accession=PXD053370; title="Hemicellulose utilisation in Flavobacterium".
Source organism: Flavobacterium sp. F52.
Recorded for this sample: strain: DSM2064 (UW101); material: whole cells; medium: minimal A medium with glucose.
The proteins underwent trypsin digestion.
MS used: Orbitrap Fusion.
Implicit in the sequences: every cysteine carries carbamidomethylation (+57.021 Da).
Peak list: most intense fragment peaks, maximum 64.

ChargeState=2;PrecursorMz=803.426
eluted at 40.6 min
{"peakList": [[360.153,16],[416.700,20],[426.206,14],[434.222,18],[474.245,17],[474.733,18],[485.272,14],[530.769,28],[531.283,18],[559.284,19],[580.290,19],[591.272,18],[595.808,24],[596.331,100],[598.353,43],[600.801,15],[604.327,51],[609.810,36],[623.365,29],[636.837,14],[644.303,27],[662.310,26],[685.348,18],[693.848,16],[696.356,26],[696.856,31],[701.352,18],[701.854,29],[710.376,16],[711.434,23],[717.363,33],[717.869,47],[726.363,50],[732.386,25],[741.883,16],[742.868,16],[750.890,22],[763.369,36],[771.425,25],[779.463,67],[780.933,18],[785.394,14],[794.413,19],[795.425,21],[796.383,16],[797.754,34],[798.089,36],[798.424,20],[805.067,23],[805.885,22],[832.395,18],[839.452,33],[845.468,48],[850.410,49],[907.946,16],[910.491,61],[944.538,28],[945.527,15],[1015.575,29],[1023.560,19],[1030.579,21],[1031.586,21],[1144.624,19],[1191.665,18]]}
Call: VSFQEAVIQGLATDK (confidence 0.99)
PTMs: none | Calculated monoisotopic mass: 1604.8410 Da | Backbone bonds with an ion: 9 of 14 | Measured neutral mass: 1604.837 Da
Annotation:
- 434.222: y4
- 591.272: b5
- 604.327: y6
- 636.837: y12++
- 644.303: b6-H2O
- 662.310: b6
- 701.854: y13-NH3++
- 710.376: y13++
- 732.386: y7
- 794.413: prec-H2O++
- 845.468: y8
- 944.538: y9
- 1015.575: y10
- 1144.624: y11
Likely interfering peptide: LRGGYSESPLGTPALALVDTYTK [z=3] - y6 726.363, b7 763.369, y7 839.452, y11 1191.665